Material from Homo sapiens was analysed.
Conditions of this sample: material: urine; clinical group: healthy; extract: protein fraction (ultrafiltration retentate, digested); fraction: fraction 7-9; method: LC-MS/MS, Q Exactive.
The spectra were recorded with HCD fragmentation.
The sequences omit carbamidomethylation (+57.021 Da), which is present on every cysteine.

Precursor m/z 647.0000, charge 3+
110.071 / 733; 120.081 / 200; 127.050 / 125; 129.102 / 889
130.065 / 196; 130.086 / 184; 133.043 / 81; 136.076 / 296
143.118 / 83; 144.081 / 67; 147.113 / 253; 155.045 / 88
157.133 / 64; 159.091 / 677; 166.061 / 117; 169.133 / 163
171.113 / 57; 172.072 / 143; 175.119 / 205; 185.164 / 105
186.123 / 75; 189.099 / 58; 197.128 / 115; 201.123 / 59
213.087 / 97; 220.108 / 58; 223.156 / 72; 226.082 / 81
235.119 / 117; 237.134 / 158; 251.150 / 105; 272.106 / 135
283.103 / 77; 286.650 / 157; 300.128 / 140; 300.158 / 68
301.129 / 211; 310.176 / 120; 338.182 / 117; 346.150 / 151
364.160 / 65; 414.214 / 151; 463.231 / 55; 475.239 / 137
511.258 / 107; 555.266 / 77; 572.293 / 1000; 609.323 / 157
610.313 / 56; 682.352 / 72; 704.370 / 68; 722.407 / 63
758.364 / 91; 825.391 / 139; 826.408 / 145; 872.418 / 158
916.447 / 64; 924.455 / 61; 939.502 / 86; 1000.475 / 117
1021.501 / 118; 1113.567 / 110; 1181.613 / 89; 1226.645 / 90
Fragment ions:
110.071	imm H
136.076	imm Y
155.045	b2-NH3
159.091	imm W
172.072	b2
175.119	y1
223.156	int(HL-CO)
235.119	int(PH)
251.150	int(HL)
283.103	b3-NH3
286.650	y4++
300.128	b3
301.129	int(YH)
338.182	y2
414.214	int(LYH)
475.239	y3
555.266	y4-NH3
572.293	y4
682.352	y10++
758.364	y5
826.408	b7
872.418	y6
939.502	b8
1000.475	y7
1113.567	y8
1181.613	b10
1226.645	y9
Best hit: GNQLYHLIQNWPHYR
Match confidence: very likely, 90%
PTMs: none; Formula: C90H127N27O22; Calculated monoisotopic mass: 1937.9649 Da; Error: +6.8 ppm; Share of listed intensity explained: 54%; Cleavages seen: 12 of 14; Protein: Peptidoglycan recognition protein 1 (PGLYRP1, O75594); Location: 180-194; Observed mass: 1937.978 Da; Stretches of unproven order: G1-N2, L4-Y5